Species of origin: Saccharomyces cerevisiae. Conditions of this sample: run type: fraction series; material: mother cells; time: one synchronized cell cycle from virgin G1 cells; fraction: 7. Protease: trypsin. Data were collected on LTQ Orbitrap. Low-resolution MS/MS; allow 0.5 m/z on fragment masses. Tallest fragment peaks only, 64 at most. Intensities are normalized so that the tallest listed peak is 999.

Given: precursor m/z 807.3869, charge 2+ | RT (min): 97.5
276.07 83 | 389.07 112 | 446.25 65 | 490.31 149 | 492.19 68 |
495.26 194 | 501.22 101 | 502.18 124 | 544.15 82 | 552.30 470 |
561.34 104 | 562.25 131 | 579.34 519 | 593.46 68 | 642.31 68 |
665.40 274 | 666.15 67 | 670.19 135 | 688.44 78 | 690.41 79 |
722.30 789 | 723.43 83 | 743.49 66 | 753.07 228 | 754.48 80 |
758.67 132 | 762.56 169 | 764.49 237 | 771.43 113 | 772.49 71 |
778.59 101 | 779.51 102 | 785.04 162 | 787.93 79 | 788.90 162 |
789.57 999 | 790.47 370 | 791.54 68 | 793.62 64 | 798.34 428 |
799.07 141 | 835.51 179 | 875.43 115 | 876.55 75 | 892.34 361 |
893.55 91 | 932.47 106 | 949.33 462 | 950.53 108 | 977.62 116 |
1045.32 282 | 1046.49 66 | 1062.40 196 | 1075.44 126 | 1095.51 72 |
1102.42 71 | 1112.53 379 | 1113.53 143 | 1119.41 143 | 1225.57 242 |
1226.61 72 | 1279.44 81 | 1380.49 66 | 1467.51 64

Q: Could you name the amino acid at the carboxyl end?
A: K, that is, lysine.

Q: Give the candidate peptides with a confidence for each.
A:
1) DC[Carbamidomethyl]ILYNLGLGC[Carbamidomethyl]TSK [99%]

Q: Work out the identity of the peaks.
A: 276.07 [b2], 389.07 [b3], 495.26 [y4], 502.18 [b4], 552.30 [y5], 665.40 [y6 or b5], 670.19 [y12^2], 722.30 [y7], 723.43 [y7 isotope], 779.51 [b6], 798.34 [prec-H2O^2], 835.51 [y8], 875.43 [b7-NH3], 876.55 [b7-NH3 isotope], 892.34 [b7], 932.47 [b8-NH3 or y9-NH3], 949.33 [y9], 950.53 [y9 isotope], 1045.32 [b9-NH3], 1046.49 [b9-NH3 isotope], 1062.40 [b9], 1095.51 [y10-NH3], 1102.42 [b10-NH3], 1112.53 [y10], 1113.53 [y10 isotope], 1119.41 [b10], 1225.57 [y11], 1226.61 [y11 isotope], 1279.44 [b11], 1380.49 [b12], 1467.51 [b13]

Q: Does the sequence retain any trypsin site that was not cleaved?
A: It has none.

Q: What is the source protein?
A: Peroxisomal hydratase-dehydrogenase-epimerase (FOX2, Q02207), residues 630 to 643.